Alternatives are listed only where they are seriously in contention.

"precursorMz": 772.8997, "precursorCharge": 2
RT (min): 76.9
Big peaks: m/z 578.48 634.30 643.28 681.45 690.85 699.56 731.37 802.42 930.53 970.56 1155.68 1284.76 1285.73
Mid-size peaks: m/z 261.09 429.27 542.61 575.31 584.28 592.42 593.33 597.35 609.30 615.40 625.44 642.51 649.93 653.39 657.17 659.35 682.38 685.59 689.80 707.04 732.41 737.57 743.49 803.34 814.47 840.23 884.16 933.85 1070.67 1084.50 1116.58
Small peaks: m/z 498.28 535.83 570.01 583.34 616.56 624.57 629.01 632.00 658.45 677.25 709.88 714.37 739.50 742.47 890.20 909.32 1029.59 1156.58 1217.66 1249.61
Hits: {"DVLTSVQARNAELE": "almost certain, 99%"}
Elemental formula: C64H109N19O25; Theoretical neutral mass: 1543.7842 Da; Error: +0.4 ppm; Bond coverage: 11 of 13; Source protein: Sporulation-specific protein 15 (spo15, Q10411); Protein positions: 1674-1687; Protein's organism: Schizosaccharomyces pombe
Annotated peaks: 261.09 -> y2; 429.27 -> b4; 498.28 -> b5-18; 575.31 -> y5; 578.48 -> b11(2+); 597.35 -> b6-18; 609.30 -> y11(2+); 615.40 -> b6; 699.56 -> b13(2+); 714.37 -> y6-17; 731.37 -> y6; 732.41 -> y6 iso1; 743.49 -> b7; 802.42 -> y7; 803.34 -> y7 iso1; 814.47 -> b8; 930.53 -> y8; 970.56 -> b9; 1029.59 -> y9; 1084.50 -> b10; 1116.58 -> y10; 1155.68 -> b11; 1156.58 -> b11 iso1; 1217.66 -> y11; 1284.76 -> b12; 1285.73 -> b12 iso1

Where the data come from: Origin (species): Schizosaccharomyces pombe OY26. Sample conditions: strain: oy26; material: whole cell lysate; extract: in-gel digest with AspN. For digestion, Asp-N was used. For these measurements the instrument was LTQ Orbitrap Elite and fragmentation was done by CID. The fragment scans are low resolution (about ±0.5 m/z).